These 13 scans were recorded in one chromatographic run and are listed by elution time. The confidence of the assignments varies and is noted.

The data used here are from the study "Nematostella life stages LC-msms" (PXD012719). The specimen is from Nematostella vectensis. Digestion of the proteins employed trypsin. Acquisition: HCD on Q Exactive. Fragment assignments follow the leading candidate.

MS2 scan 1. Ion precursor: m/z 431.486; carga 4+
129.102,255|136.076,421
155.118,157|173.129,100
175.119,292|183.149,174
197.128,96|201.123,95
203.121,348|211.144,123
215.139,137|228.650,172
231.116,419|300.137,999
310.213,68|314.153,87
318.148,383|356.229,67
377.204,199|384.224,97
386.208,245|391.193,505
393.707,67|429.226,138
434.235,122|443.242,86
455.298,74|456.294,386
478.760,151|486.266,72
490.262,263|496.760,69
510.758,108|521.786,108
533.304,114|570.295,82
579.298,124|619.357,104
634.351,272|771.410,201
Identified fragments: y1 = 175.119, y3 = 391.193, y4 = 490.262, b2 = 197.128, b3 = 310.213, b8^2 = 443.242, b9^2 = 478.760, b8-18^2 = 434.235, imm(Y) = 136.076
Top candidate: VPLVAMHHAYIVSER selected as M+1
P(correct): 99%
Also possible: none close

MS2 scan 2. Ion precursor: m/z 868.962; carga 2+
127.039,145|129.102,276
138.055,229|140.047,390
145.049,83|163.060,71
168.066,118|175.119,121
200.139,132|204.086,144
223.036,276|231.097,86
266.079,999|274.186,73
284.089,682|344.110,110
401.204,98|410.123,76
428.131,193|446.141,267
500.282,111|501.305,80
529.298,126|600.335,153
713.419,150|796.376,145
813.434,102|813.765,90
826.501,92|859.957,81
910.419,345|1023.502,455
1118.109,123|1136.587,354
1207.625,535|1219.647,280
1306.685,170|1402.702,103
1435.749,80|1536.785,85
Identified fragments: y1 = 175.119, y7 = 796.376, y8 = 910.419, y9 = 1023.502, y10 = 1136.587, y11 = 1207.625, y12 = 1306.685, y14 = 1536.785, b2 = 200.139, b5 = 529.298, b6 = 600.335, b7 = 713.419, b8 = 826.501, b13-17 = 1402.702, a5 = 501.305, int(ATEV) = 401.204
Top candidate: KATEVAILNANYMAAR selected as M+1
P(correct): 99%
Also possible: none close

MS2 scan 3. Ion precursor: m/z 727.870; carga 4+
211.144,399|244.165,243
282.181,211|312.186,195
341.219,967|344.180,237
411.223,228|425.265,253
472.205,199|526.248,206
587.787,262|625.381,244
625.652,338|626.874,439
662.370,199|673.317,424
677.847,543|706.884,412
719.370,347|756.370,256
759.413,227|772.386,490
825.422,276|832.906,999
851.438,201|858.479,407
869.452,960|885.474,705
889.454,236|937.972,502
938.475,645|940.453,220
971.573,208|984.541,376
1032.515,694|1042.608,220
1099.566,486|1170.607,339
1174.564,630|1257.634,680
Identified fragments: y2 = 244.165, y3 = 341.219, y7 = 825.422, y8 = 940.453, y10 = 1174.564, y10^2 = 587.787, y14^2 = 832.906, y15^2 = 889.454, y16^2 = 937.972, y16^3 = 625.652, b7 = 756.370, b8 = 869.452, b9 = 1032.515, y4-17 = 411.223, b8-18 = 851.438, int(PI) = 211.144, int(TLE) = 344.180, y16^2 M+1 = 938.475
Top candidate: KTPWEGGLYPITLEFPHDYPHSPPK selected as M+2
P(correct): 90%
Also possible: none close

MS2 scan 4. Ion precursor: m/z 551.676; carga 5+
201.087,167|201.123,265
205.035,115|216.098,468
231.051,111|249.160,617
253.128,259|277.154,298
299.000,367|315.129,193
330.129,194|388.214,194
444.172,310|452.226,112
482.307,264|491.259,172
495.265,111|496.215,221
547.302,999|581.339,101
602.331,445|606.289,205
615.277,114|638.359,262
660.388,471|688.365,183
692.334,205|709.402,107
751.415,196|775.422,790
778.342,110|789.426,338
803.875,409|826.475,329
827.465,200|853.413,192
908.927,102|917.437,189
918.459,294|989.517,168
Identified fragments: y12^2 = 803.875, y13^2 = 853.413, y14^2 = 917.437, b4 = 496.215, b12^2 = 688.365, y14-17^2 = 908.927, b6-18 = 692.334, b8-17^2 = 452.226, p^3 = 918.459
Top candidate: THQEITPLQVDILYHLC[Carbamidomethyl]DMDRR selected as M+1
P(correct): 60%
Also possible: none close

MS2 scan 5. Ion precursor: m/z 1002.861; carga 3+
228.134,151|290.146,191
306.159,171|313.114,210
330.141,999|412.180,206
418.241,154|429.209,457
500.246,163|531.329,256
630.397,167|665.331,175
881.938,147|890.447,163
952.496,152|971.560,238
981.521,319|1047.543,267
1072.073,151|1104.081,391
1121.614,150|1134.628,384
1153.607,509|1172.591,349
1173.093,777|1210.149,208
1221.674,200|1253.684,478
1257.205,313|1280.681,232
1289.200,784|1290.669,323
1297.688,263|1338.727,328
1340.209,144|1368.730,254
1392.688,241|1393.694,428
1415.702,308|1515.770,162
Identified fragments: y2 = 290.146, y3 = 418.241, y4 = 531.329, y5 = 630.397, y8 = 971.560, y9 = 1134.628, y10 = 1297.688, y11 = 1368.730, y12 = 1515.770, y17^2 = 1047.543, y18^2 = 1104.081, y19^2 = 1153.607, y20^2 = 1210.149, y21^2 = 1253.684, y22^2 = 1289.200, y23^2 = 1338.727, b3 = 330.141, b4 = 429.209, b5 = 500.246, y10-17 = 1280.681, y19-64^2 = 1121.614, y21-64^2 = 1221.674, b3-17 = 313.114, b4-17 = 412.180, b10-18 = 981.521, int(QV) = 228.134
Top candidate: SNQVASLVISKLSYM[Oxidation]AYYNNLVLKDR selected as M+1
P(correct): 99%
Also possible: none close

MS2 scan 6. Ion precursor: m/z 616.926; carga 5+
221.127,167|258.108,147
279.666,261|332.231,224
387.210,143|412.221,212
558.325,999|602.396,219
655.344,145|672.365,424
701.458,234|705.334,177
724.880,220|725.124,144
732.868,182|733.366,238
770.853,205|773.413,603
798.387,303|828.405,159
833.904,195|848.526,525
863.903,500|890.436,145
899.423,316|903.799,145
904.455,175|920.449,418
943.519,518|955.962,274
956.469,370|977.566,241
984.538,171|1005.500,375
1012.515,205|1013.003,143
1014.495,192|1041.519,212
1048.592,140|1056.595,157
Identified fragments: y3 = 332.231, y5 = 558.325, y5^2 = 279.666, y6 = 672.365, y7 = 773.413, y7^2 = 387.210, y9 = 943.519, y10 = 1056.595, y24^3 = 903.799, b16^2 = 890.436, b17^2 = 955.962, b18^2 = 1012.515, y6-17 = 655.344, int(PEGK) = 412.221, b17^2 M+1 = 956.469
Top candidate: IASVIARDEGWLAEHMMILGLTNPEGKK selected as M+1
P(correct): 90%
Also possible: none close

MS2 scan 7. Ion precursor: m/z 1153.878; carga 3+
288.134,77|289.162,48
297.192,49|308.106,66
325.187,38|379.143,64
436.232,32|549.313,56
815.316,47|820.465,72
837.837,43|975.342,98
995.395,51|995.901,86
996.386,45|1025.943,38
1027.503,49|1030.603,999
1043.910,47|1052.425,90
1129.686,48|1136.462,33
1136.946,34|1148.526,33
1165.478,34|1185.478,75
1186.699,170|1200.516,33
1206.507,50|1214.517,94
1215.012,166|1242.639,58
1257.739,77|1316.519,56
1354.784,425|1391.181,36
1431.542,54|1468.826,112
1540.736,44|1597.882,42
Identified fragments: y3 = 289.162, y4 = 436.232, y5 = 549.313, y8 = 820.465, y10 = 1030.603, y11 = 1129.686, y12 = 1186.699, y13 = 1257.739, y14 = 1354.784, y15 = 1468.826, y16 = 1597.882, b2 = 308.106, b3 = 379.143, b7 = 815.316, b8 = 975.342, b10 = 1185.478, b11 = 1316.519, b12 = 1431.542, b14^2 = 837.837, b16^2 = 995.395, b17^2 = 1052.425, b19^2 = 1136.462, b21^2 = 1214.517, b17-17^2 = 1043.910, int(PAGV) = 325.187, b16^2 M+1 = 995.901, b21^2 M+1 = 1215.012
Top candidate: FC[Carbamidomethyl]APSDHC[Carbamidomethyl]PIMDKDWENPAGVPISAILFGGR selected as M+2
P(correct): 90%
Also possible: FC[Carbamidomethyl]APSDHC[Carbamidomethyl]PIMDKDWEN[Deamidated]PAGVPISAILFGGR selected as M+1 (10%)

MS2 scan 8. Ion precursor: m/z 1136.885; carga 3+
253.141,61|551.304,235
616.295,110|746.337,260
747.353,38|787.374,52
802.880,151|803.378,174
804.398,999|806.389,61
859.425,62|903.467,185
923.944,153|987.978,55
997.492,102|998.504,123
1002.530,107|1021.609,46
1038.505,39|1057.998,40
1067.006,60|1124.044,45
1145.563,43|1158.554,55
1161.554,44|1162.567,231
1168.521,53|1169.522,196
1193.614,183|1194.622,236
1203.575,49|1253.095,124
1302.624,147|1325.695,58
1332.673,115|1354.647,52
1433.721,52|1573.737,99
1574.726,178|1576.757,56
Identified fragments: y8 = 804.398, y9 = 903.467, y10 = 1002.530, y11 = 1162.567, y13 = 1332.673, y14 = 1433.721, b5 = 551.304, b9 = 997.492, b11^2 = 616.295, b13^2 = 746.337, b14^2 = 802.880, b15^2 = 859.425, b16^2 = 923.944, b17^2 = 987.978, b18^2 = 1038.505, b19^2 = 1067.006, b21^2 = 1203.575, b22^2 = 1253.095, b23^2 = 1302.624, y8-17 = 787.374, y29-18^2 = 1573.737, b19-18^2 = 1057.998, b14^2 M+1 = 803.378, b9 M+1 = 998.504
Top candidate: SRGLHPDSFYAMELLEQTGLC[Carbamidomethyl]VVPGNGFGQK selected as M+1
P(correct): 90%
Also possible: none close

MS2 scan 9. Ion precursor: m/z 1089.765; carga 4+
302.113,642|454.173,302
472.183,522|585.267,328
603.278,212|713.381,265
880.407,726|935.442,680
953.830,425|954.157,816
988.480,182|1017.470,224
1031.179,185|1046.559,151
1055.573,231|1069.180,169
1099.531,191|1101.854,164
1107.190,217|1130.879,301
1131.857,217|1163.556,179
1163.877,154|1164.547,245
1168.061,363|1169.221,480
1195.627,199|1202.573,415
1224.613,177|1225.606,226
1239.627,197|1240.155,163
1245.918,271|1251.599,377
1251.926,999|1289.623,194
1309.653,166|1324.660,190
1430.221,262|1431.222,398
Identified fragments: y8 = 880.407, y9 = 1017.470, y10 = 1164.547, y16^2 = 935.442, y19^2 = 1099.531, y20^2 = 1168.061, y21^2 = 1224.613, y23^2 = 1309.653, y25^2 = 1431.222, y28^3 = 1069.180, y29^3 = 1107.190, y30^3 = 1130.879, y32^3 = 1202.573, y33^3 = 1251.599, b2 = 302.113, b5 = 603.278, b4-18 = 472.183, b5-18 = 585.267, y33^3 M+1 = 1251.926
Top candidate: DWSTLFTNANDQTNEGIIHNTLPFFSVQFHPEHMGGPR selected as M+1
P(correct): 80%
Also possible: none close

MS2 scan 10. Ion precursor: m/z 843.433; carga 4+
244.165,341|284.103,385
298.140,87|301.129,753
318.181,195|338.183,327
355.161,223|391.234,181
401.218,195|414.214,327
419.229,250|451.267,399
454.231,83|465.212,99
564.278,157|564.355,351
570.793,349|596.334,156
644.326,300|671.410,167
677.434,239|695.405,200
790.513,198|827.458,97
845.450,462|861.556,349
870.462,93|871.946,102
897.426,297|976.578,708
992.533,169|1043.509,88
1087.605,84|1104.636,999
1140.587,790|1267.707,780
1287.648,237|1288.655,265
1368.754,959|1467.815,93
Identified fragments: y2 = 244.165, y3 = 391.234, y6 = 827.458, y9 = 1140.587, y9^2 = 570.793, y10 = 1287.648, y10^2 = 644.326, b2 = 301.129, b3 = 414.214, b2-17 = 284.103, int(PQE) = 355.161, int(PQEV) = 454.231, int(PTDLH) = 564.278, y10 M+1 = 1288.655
Top candidate: WNLLSDETTEVVKLPQEVFPTDLHWFPK selected as M+2
P(correct): 75%
Also possible: WNLLSDETTEVVKLPQ[Deamidated]EVFPTDLHWFPK selected as M+1 (15%)

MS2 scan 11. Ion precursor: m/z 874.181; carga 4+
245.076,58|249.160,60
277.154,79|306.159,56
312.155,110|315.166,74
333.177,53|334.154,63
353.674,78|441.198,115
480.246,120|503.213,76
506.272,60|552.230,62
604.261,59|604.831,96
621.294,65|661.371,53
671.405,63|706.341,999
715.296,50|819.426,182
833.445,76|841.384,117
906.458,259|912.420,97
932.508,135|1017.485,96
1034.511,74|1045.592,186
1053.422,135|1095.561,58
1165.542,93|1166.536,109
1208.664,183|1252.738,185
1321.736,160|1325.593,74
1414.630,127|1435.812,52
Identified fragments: y3 = 333.177, y4 = 480.246, y6 = 706.341, y6^2 = 353.674, y7 = 819.426, y8 = 906.458, y9 = 1034.511, y10 = 1165.542, y11 = 1325.593, b7 = 833.445, b8 = 932.508, b9 = 1045.592, b10 = 1208.664, b10^2 = 604.831, b11 = 1321.736, b11^2 = 661.371, y3-18 = 315.166, y9-17 = 1017.485, int(DE) = 245.076, int(LY-28) = 249.160, int(LY) = 277.154, int(PVD) = 312.155, int(EPVD) = 441.198, int(PEFE) = 503.213, int(PVDEY) = 604.261, y10 M+1 = 1166.536
Top candidate: LLKEGYEVLYLIEPVDEYC[Carbamidomethyl]MQSLPEFEGK selected as M+2
P(correct): 90%
Also possible: none close

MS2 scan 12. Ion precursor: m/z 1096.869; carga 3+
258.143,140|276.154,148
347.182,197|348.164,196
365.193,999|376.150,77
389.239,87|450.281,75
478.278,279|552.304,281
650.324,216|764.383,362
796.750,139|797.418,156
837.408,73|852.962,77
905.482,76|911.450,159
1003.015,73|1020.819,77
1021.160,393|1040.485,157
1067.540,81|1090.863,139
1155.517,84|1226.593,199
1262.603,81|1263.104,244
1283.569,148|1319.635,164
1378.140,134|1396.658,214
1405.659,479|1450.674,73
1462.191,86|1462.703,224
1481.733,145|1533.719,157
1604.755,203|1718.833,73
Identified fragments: y2 = 276.154, y3 = 389.239, y4 = 552.304, y6 = 764.383, y7 = 911.450, y8 = 1040.485, y9 = 1155.517, y10 = 1283.569, y11 = 1396.658, y12 = 1533.719, y13 = 1604.755, y21^2 = 1226.593, y22^2 = 1319.635, y24^2 = 1405.659, y25^2 = 1462.191, y26^3 = 1020.819, b3 = 365.193, b4 = 478.278, b6 = 650.324, b18^2 = 1003.015, b22^2 = 1262.603, y2-18 = 258.143, b3-18 = 347.182, b3-17 = 348.164, a4 = 450.281, p-17^3 = 1090.863, int(PDY) = 376.150, y26^3 M+1 = 1021.160, b22^2 M+1 = 1263.104, y25^2 M+1 = 1462.703
Top candidate: LNHIGDWGTQFGMLIAHLQDEFPDYLEK selected as M+1
P(correct): 99%
Also possible: none close

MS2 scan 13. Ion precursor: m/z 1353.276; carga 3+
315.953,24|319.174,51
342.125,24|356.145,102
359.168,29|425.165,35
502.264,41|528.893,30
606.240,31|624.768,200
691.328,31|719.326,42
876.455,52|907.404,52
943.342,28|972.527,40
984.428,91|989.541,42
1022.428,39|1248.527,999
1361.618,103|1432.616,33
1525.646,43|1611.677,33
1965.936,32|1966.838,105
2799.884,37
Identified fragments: y3 = 319.174, y8 = 907.404, y9 = 1022.428, y11 = 1248.527, y11^2 = 624.768, y12 = 1361.618, y14 = 1611.677, y17 = 1966.838, b3 = 359.168, b7 = 876.455, b8 = 989.541, y25-17^2 = 1525.646, b8-17 = 972.527, int(PEE) = 356.145, int(PIYQ) = 502.264, int(PEESY) = 606.240, int(PEESYI) = 719.326
Top candidate: FNPIYQLLYFDC[Carbamidomethyl]LEC[Carbamidomethyl]LPEESYIPEDQC[Carbamidomethyl]QATGSR selected as M+2
P(correct): 90%
Also possible: none close